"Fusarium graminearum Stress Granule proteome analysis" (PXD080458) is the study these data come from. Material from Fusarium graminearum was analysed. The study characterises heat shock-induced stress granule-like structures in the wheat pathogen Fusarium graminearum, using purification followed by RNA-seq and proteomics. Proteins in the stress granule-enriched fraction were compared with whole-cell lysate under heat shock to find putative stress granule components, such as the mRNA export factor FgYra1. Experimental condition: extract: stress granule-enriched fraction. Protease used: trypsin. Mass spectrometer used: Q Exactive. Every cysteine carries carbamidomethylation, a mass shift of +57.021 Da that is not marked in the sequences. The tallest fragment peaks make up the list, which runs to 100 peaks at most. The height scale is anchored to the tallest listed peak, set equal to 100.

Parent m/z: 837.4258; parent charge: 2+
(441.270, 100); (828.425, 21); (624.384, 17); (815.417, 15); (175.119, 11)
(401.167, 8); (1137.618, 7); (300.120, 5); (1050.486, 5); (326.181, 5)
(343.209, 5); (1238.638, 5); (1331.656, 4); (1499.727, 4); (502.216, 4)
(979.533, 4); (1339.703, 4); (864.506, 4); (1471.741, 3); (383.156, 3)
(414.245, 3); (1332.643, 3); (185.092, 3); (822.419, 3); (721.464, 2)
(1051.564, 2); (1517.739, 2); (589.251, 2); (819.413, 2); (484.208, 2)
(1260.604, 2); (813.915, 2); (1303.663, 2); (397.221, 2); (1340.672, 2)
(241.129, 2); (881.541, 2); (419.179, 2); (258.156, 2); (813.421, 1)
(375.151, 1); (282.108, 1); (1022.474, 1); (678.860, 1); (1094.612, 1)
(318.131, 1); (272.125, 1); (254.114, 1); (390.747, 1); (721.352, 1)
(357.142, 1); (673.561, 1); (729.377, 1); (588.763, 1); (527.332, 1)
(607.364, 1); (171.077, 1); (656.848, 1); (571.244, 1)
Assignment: [Acetyl]-SSTTTSADTRPIAPAR
Match probability: 0.99
Other contenders: none found
Elemental formula: C68H116N22O27
Matched intensity: 80%
Backbone bonds with an ion: 9 of 15
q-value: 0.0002
Protein match: Secondary alcohol dehydrogenase (FUG_LOCUS431839, A0A2H3FEC7)
Position in protein: 2-17
Measured neutral mass: 1672.837 Da
Stretches of unproven order: S1-S2, T5-D8, T9-R10, P14-A15
Peak labels: [(175.12, "y1"), (258.16, "int TR"), (300.12, "b3-H2O"), (318.13, "b3"), (326.18, "y3-NH3"), (343.21, "y3"), (375.15, "int TSAD"), (397.22, "y4-NH3"), (401.17, "b4-H2O"), (414.25, "y4"), (419.18, "b4"), (441.27, "y8^2"), (502.22, "b5-H2O"), (527.33, "y5"), (589.25, "b6-H2O"), (607.36, "y6-NH3"), (624.38, "y6"), (678.86, "y13^2"), (729.38, "y14^2"), (828.43, "p-H2O^2"), (864.51, "y8-NH3"), (881.54, "y8"), (979.53, "y9-NH3"), (1022.47, "a10"), (1050.49, "b10"), (1137.62, "y11-NH3"), (1238.64, "y12-NH3"), (1260.60, "b12"), (1331.66, "b13"), (1339.70, "y13-NH3"), (1471.74, "a15"), (1499.73, "b15")]